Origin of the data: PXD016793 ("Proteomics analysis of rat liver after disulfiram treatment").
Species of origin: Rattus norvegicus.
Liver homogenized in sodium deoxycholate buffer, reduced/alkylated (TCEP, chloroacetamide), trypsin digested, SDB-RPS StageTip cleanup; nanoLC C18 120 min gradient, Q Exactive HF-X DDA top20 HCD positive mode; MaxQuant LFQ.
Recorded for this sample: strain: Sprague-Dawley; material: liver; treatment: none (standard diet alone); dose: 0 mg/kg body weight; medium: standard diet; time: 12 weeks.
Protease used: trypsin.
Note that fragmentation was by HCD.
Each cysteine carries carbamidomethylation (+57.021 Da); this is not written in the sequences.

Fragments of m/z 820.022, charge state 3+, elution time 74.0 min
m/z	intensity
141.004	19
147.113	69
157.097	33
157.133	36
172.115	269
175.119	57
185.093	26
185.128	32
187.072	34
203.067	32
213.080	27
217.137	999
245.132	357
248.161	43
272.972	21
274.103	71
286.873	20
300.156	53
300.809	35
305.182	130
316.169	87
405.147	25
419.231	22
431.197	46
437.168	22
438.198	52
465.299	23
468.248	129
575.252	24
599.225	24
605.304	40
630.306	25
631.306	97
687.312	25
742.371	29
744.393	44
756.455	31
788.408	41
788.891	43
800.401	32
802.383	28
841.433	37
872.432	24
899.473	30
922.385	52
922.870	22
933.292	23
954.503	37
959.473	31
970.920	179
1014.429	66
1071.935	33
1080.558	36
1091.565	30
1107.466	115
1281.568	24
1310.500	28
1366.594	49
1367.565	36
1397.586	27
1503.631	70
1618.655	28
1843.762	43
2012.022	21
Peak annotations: y1 at 147.113; y2 at 248.161; y3 at 305.182; y4 at 468.248; y5 at 631.306; y6 at 744.393; y9 at 959.473; y12 at 1366.594; y13 at 1503.631; y14 at 1618.655; y16 at 1843.762; y16²⁺ at 922.385; y17²⁺ at 970.920; y18²⁺ at 1014.429; y19²⁺ at 1071.935; y20²⁺ at 1107.466; b2 at 245.132; b3 at 316.169; b4 at 431.197; a2 at 217.137; int. SP-CO at 157.097; int. LA-CO at 157.133; int. SP at 185.093; int. LA at 185.128; int. AD at 187.072; int. DS at 203.067; int. ADS at 274.103; int. LAD at 300.156; int. PPQD at 438.198
Peptide call: MLADSPPQDHSCCSGALYYGTK
Reliability: 99%
Calculated monoisotopic mass: 2457.0399 Da
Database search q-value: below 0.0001
Likely co-fragmented peptide: YSGELHLVHWNSAK (2+, m/z 820.91): b4 at 437.168; y5 at 605.304; b6 at 687.312; y7 at 841.433